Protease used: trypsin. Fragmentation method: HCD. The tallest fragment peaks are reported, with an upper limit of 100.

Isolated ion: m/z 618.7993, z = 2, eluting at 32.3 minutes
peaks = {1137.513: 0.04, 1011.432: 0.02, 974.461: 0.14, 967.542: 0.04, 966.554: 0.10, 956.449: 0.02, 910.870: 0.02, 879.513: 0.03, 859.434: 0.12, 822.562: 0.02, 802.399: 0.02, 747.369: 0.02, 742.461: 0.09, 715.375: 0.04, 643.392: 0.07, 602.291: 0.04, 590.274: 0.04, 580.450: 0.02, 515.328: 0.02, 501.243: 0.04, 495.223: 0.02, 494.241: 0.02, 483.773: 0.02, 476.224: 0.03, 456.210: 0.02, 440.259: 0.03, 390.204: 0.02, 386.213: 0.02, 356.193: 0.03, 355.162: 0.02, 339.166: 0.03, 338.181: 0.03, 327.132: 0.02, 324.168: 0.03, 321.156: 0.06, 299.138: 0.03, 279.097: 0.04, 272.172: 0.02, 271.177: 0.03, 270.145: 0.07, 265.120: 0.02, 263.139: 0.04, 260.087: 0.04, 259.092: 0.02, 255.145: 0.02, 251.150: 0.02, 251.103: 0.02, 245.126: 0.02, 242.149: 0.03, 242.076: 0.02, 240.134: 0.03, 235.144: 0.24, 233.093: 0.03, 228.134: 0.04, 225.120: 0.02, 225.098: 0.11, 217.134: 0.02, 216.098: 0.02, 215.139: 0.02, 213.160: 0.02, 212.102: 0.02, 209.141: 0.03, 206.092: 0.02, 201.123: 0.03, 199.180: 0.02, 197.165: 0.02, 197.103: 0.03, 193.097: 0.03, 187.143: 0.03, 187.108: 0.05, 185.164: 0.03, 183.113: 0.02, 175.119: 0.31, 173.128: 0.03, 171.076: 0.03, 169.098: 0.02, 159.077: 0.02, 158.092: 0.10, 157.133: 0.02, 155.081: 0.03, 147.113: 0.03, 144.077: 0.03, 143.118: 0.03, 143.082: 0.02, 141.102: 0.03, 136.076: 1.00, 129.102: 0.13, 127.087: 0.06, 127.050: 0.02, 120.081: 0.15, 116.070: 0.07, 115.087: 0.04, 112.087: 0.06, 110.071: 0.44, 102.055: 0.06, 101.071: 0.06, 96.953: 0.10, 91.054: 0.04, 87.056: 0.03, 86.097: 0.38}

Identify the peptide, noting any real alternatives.
VYDGSLTYYR
Estimated confidence: high
Other contenders: n/a

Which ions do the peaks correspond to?
86.097 immonium L/I, 112.087 immonium R-NH3, 136.076 immonium Y, 158.092 y(1)-NH3, 173.128 SL-CO internal, 175.119 y(1), 183.113 SL-H2O internal, 187.143 LT-CO internal, 201.123 SL internal, 215.139 LT internal, 235.144 a(2), 242.076 DGS-H2O internal, 245.126 b(2)-H2O, 251.103 YD-CO internal, 260.087 DGS internal, 263.139 b(2), 279.097 YD internal, 299.138 YY-CO internal, 321.156 y(2)-NH3, 327.132 YY internal, 338.181 y(2), 501.243 y(3), 602.291 y(4), 715.375 y(5), 802.399 y(6), 859.434 y(7), 956.449 y(8)-H2O, 974.461 y(8), 1137.513 y(9)

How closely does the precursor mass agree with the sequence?
The error is +1.4 ppm relative to the theoretical m/z of 618.7984.

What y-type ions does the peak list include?
y1, y2, y3, y4, y5, y6, y7, y8 and y9.